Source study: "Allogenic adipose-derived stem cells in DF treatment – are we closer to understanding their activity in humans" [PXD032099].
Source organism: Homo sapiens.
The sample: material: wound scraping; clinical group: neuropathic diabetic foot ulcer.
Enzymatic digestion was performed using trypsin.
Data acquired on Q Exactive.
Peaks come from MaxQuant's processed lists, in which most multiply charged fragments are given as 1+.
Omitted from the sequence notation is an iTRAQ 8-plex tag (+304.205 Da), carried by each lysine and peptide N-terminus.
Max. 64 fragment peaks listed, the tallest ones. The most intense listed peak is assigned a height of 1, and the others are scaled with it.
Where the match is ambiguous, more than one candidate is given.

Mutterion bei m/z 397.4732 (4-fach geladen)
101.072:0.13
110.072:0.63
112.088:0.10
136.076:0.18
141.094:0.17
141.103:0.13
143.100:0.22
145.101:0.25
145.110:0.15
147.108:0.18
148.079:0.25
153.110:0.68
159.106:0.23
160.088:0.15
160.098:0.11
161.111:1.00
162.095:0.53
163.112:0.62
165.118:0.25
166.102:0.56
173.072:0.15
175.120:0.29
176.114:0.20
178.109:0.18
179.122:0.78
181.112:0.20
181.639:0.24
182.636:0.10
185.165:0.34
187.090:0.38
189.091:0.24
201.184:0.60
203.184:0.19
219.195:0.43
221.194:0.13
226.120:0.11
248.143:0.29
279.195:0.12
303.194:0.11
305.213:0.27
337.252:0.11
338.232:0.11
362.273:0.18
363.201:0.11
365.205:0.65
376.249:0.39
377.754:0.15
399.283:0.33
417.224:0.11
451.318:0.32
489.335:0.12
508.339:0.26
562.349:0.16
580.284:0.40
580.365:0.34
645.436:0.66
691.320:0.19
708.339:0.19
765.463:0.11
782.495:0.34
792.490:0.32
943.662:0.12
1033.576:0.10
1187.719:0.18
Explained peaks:
| m/z | ion |
|---|---|
| 175.12 | y1 +R |
| 417.22 | y3 +NQ |
| 580.28 | y4 +Y |
| 708.34 | y5 +Q |
| 376.25 | b1 +A |
| 489.34 | b2 +I |
| 645.44 | b3 +R |
| 782.50 | b4 +H |
| 691.32 | y5-NH3 |
| 765.46 | b4-NH3 |
| 101.07 | imm(Q) |
| 110.07 | imm(H) |
| 112.09 | imm(R-NH3) |
| 136.08 | imm(Y) |
| 305.21 | tag ion |
Likeliest peptide: AIRHPQYNQR
How sure: 99%
Next best: none
PTMs: only the fixed ones; Monoisotopic mass: 1585.8744 Da; Precursor mass error: -6.7 ppm; Matched intensity: 23%; Protein: Cathepsin G (CTSG, P08311); Species: Homo sapiens; Observed mass: 1585.864 Da; Order not fixed by the main ion series: N8-Q9